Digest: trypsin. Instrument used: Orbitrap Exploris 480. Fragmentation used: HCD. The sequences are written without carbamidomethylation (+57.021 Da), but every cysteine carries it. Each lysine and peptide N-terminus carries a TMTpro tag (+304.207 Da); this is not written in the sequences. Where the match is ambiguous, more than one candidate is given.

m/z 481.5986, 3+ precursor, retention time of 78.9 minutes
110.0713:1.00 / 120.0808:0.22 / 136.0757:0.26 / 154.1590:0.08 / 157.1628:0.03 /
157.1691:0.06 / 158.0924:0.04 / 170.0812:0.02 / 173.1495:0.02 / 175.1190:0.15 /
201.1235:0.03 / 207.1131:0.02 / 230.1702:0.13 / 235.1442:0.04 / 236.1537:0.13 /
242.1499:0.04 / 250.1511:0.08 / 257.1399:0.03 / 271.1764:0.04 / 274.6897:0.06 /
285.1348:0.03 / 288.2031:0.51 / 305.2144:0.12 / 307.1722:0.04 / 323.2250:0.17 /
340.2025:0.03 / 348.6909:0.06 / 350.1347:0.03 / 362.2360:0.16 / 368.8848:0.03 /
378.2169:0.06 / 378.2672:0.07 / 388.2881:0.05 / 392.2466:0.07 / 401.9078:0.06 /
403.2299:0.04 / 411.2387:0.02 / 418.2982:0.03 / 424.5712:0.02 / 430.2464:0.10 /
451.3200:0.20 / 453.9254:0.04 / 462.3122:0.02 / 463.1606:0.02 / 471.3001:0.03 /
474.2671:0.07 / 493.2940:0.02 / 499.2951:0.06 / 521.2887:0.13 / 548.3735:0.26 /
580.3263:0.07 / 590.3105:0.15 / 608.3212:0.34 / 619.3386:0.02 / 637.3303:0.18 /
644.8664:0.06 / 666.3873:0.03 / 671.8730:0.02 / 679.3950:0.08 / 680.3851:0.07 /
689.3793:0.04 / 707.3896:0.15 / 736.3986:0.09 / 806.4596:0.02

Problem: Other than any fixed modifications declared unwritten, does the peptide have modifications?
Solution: No modifications to list.

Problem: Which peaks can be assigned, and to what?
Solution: y1 +R (175.1190) | y2 +I (288.2031) | y3 +D (403.2299) | y4 +A (474.2671) | y5 +Y (637.3303) | y6 +V (736.3986) | b1 +S (392.2466) | b2 +E (521.2887) | b3 +S (608.3212) | b4 +V (707.3896) | b5 +V (806.4596) | y1-17 (158.0924) | y2-17 (271.1764) | b3-18 (590.3105) | b4-18 (689.3793) | a2 (493.2940) | a3 (580.3263) | a4 (679.3950) | internal-YAD (350.1347) | imm(Y) (136.0757) | whole tag (305.2144)

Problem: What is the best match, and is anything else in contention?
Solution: {"SESVVYADIR": "near certain, 99%"}